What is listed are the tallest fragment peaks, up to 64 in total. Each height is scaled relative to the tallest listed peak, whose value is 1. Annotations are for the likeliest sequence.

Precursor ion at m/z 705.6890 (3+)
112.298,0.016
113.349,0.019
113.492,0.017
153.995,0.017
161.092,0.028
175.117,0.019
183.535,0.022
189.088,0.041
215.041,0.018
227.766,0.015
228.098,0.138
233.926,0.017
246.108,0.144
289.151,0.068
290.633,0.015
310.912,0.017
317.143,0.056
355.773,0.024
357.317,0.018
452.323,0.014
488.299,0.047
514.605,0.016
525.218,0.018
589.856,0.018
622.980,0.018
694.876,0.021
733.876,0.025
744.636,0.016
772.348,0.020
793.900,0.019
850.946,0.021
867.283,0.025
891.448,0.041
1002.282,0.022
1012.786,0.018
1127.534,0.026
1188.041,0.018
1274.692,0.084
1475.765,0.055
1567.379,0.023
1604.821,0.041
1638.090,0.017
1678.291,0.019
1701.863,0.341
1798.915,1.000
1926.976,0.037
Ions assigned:
175.117,y1 +R
488.299,y7++
1274.692,y10 +PSD
694.876,y11++ +N
1475.765,y12 +S
1604.821,y13 +E
1701.863,y14 +P
1798.915,y15 +P
1926.976,y17 +GA
189.088,b2 +TS
246.108,b3 +G
317.143,b4 +A
793.900,y13-H2O++
891.448,y15-NH3++
228.098,b3-H2O
161.092,a2
289.151,a4
First choice: TSGAPPESNPSDVK[TMT6plex]GEGTR [high]
Formula: C84[13C]4H144N25[15N]O34 | Monoisotopic mass: 2114.0443 Da | Share of listed intensity explained: 80% | Cleavages seen: 10 of 18 | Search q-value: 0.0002 | Protein: Neurofascin (Nfasc, Q810U3) | Neutral mass: 2114.045 Da | Order not fixed by the main ion series: T1-S2, P10-D12, V13-T18

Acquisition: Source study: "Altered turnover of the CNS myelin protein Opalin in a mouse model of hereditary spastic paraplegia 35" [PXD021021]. The origin of the sample is Mus musculus. Sample conditions: material: brain myelin; mixed conditions: wild type and FA2H knockout at 6, 13 and 17 months. Proteolytic enzyme: trypsin. Source instrument: LTQ Orbitrap Velos. Multiply charged fragments may be listed at their singly charged m/z, since the data were charge-deconvoluted.